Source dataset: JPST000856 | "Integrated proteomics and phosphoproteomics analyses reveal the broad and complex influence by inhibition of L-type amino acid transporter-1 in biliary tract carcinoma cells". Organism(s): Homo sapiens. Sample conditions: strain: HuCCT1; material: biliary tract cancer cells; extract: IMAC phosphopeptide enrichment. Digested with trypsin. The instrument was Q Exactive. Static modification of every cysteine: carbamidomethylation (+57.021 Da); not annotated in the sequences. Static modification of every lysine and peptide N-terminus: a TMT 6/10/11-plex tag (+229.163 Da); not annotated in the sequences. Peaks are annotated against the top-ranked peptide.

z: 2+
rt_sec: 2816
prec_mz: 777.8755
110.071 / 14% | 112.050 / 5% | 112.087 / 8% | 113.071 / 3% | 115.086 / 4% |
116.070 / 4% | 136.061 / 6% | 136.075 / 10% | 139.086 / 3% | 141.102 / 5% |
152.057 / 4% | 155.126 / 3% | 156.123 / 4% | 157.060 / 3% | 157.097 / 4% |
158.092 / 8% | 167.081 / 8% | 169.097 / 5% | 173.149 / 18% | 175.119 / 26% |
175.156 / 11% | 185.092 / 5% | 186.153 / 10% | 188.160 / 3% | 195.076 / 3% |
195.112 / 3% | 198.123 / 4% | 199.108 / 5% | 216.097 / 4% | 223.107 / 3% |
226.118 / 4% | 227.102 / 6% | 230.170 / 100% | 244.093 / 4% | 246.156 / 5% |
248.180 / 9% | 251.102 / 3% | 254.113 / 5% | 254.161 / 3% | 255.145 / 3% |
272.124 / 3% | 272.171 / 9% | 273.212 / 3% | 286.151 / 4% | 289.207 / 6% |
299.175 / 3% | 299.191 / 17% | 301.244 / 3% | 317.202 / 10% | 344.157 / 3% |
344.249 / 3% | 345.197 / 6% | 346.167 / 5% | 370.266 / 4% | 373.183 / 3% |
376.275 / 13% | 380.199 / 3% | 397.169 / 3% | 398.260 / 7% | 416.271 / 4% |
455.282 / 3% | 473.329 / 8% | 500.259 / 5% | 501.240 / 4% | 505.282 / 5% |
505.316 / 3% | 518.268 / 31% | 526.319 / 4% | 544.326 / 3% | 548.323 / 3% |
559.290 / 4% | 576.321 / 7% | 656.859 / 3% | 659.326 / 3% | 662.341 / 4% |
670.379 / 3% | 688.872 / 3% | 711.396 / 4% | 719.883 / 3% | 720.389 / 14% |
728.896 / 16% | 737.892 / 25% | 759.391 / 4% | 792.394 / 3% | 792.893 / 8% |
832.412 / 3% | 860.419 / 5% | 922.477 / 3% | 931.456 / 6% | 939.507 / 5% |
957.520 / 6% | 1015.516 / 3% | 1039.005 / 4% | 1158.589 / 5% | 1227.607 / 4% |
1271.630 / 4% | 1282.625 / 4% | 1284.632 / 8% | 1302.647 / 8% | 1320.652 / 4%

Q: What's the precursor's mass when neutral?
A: It is 1553.736 Da, since (m/z − 1.00728) × 2 gives that value.

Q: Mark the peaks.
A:
- 175.119: y1 +R
- 518.268: y4 +QSQ
- 860.419: y7 +NLD
- 931.456: y8 +A
- 1158.589: y10 +VQ
- 397.169: b1 +S[+79.9663]
- 158.092: y1-NH3
- 286.151: y2-NH3
- 373.183: y3-NH3
- 500.259: y4-H2O
- 501.240: y4-NH3
- 398.260: b2-H3PO4
- 526.319: b3-H3PO4
- 711.396: b5-H3PO4
- 939.507: b7-H3PO4
- 728.896: parent-H3PO4++
- 344.157: internal QSQ
- 112.087: R-NH3 immonium
- 230.170: cleaved tag

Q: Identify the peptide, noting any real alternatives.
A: S[+79.9663]VQANLDQSQR
P(correct): 0.99